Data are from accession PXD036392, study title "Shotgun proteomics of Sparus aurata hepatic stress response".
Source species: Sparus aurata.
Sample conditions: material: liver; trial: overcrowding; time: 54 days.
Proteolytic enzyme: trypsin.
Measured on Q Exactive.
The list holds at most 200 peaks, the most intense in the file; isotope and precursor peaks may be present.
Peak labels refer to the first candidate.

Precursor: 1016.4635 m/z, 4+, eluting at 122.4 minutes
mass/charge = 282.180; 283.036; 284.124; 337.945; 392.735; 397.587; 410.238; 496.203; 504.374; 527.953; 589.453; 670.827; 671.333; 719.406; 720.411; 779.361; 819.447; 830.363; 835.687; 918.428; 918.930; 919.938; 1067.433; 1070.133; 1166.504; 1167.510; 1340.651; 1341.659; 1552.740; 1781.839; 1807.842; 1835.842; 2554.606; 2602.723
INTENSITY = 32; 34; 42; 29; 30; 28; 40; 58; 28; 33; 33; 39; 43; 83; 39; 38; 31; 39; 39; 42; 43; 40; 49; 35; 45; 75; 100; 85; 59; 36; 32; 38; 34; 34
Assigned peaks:
m/z 719.406: y6
m/z 1340.651: y12
m/z 670.827: y12++
m/z 1552.740: y14 +PD
m/z 1835.842: y17 +PDA
m/z 918.428: y17++
m/z 1067.433: b9
m/z 1166.504: b10 +V
m/z 284.124: b3-NH3
m/z 282.180: internal-PAL
m/z 410.238: internal-PALQ
m/z 496.203: internal-PDAPD
m/z 671.333: y12++ 13C
m/z 720.411: y6 13C
m/z 918.930: y17++ 13C
m/z 1341.659: y12 13C
Candidate sequences: {"VNSHYDSTYVFENDFPALQPDAPDPGSDQHPLFQSK": 0.60}
Measured neutral mass: 4061.825 Da